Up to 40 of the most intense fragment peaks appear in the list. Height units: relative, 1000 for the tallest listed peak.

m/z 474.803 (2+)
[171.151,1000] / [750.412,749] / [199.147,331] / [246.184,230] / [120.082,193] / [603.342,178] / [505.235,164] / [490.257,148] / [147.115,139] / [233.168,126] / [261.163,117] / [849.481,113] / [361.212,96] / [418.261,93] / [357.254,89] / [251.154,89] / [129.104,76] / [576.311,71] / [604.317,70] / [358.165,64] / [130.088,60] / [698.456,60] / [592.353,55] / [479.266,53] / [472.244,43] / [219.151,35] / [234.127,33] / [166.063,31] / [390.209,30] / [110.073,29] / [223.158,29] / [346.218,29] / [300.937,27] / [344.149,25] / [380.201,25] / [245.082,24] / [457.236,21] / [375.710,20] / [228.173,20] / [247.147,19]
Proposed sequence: LHEVIPIK
Certainty: fairly confident
Mods: none; Monoisotopic mass: 947.5804 Da; Explained intensity: 17%; Cleavages seen: 6 of 7; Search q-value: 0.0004; Residues the ladder does not order: P6-I7
What each peak is: 110.073 is imm(H), 129.104 is y1-H2O, 130.088 is y1-NH3, 147.115 is y1, 223.158 is a2, 251.154 is b2, 357.254 is y3, 380.201 is b3, 418.261 is y7²⁺, 479.266 is b4, 592.353 is b5, 698.456 is y6

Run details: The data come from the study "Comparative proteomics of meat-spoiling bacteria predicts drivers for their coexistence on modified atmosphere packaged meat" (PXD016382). Sample details: material: bacterial cells; medium: meat simulation medium; time: exponential growth phase. Digestion protease: trypsin. These are HCD spectra acquired on Q Exactive HF-X.